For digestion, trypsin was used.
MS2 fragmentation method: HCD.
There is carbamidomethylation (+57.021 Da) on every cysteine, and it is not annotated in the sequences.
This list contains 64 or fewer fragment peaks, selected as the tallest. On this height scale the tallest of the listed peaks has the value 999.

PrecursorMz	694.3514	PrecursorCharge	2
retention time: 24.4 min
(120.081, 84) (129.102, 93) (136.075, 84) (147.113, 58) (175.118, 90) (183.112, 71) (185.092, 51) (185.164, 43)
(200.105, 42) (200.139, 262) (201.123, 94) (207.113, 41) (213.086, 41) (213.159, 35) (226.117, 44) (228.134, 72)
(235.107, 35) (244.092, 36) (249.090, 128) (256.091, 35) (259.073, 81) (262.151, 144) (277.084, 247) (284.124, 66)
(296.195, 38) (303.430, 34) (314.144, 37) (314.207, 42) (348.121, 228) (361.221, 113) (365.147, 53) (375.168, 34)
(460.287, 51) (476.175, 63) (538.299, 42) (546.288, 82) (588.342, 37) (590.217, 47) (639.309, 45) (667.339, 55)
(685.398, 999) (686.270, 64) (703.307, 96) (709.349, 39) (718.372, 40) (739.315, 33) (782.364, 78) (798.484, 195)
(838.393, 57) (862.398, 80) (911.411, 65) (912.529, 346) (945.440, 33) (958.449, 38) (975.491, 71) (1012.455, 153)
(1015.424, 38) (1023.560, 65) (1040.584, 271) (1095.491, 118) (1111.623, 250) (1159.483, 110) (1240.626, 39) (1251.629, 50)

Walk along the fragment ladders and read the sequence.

The precursor m/z of 694.3514 at charge 2+ translates to a neutral mass of 1386.688 Da.

The y-ion series, read from the C-terminus, with a start of 19.018 (water plus a proton):
y1 175.118: +156.100 = R
y2 262.151: +87.033 = S
y3 361.221: +99.070 = V
y4 460.287: +99.066 = V
y5 588.342: +128.055 = Q
y6 685.398: +97.056 = P
y7 798.484: +113.086 = L/I
y8 912.529: +114.045 = N
y9 1040.584: +128.055 = Q
y10 1111.623: +71.039 = A
Intact peptide (MH+) less the final y ion: 276.07 = a gap that could be E + M(+15.99)

b ions: N-terminus first, starting mass one proton (1.007):
b2 277.084: +276.077 = a gap that could be E + M(+15.99)
b3 348.121: +71.037 = A
b4 476.175: +128.054 = Q
b5 590.217: +114.042 = N
b6 703.307: +113.090 = L/I

Putting the steps together: {276.077}AQNLPQVVSR. This is not a full sequence. Mass does not tell L from I, so L stands for either.

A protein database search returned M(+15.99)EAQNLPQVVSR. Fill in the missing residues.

M(+15.99)E accounts for the 276.077 gap (calc. 276.078).
Its calculated mass is 1386.693 Da, and the precursor gives 1386.688.

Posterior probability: 99%
Peaks accounted for: y(1) = 175.12, internal NL-CO = 200.14, b(2)-CH4SO = 213.09, internal PQ = 226.12, internal NL = 228.13, a(2) = 249.09, b(2)-H2O = 259.07, y(2) = 262.15, b(2) = 277.08, b(3)-CH4SO = 284.12, internal AQN = 314.14, b(3) = 348.12, y(3) = 361.22, y(4) = 460.29, b(4) = 476.18, y(5) = 588.34, b(5) = 590.22, b(6)-CH4SO = 639.31, y(6) = 685.40, b(6)-NH3 = 686.27, b(6) = 703.31, y(7) = 798.48, y(8) = 912.53, y(9)-NH3 = 1023.56, y(9) = 1040.58, y(10) = 1111.62